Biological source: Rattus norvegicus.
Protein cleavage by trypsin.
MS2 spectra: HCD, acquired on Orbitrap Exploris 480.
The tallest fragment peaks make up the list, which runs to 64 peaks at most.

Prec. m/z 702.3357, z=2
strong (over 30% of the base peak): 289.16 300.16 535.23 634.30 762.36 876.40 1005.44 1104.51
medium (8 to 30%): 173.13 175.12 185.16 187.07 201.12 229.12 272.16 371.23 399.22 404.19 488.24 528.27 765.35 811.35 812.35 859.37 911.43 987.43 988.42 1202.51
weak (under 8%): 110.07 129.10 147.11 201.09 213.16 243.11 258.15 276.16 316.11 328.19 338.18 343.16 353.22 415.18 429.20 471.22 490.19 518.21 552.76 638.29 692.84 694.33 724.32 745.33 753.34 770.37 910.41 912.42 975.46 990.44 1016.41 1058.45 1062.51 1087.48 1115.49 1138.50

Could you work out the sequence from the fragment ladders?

The neutral mass is 1402.657 Da for the 2+ precursor at m/z 702.3357.

y ladder (C-terminus first), start = water + proton (19.018):
y1 175.12: +156.10 = R
y2 289.16: +114.04 = N
y3 404.19: +115.03 = D
y4 535.23: +131.04 = M
y5 634.30: +99.07 = V
y6 762.36: +128.06 = Q
y7 876.40: +114.04 = N
y8 1005.44: +129.04 = E
y9 1104.51: +99.07 = V
Final y -> MH+: 299.15 = a gap (could be L/I + W, in either order)

b series, read from the N-terminus, starting from a proton (1.007):
b(n) 187.07: +186.06 = a gap (could be W, or A + D, or E + G, in either order)
b(n) 300.16: +113.09 = L/I
b(n) 399.22: +99.06 = V
b(n) 528.27: +129.05 = E
b(n) 770.37: +242.10 = a gap (could be N + Q, in either order)

Together the steps give <186.06>LVENQVMDNR, with each open stretch written as its mass. L = Leu or Ile.

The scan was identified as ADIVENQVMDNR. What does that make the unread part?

AD weighs 186.064, for the gap of 186.06.
Peptide mass: 1402.651 Da (calculated).

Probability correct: 99%
Peak identities:
175.12: y1
185.16: IV-CO internal
187.07: b2
201.12: DI-CO internal
213.16: IV internal
229.12: DI internal
243.11: NQ internal
272.16: a3
289.16: y2
300.16: b3
328.19: DIV internal
343.16: VEN internal
371.23: a4
399.22: b4
404.19: y3
471.22: VENQ internal
518.21: y4-NH3
528.27: b5
535.23: y4
552.76: y9++
634.30: y5
745.33: y6-NH3
753.34: b7-NH3
762.36: y6
770.37: b7
859.37: y7-NH3
876.40: y7
987.43: y8-H2O
988.42: y8-NH3
1005.44: y8
1087.48: y9-NH3
1104.51: y9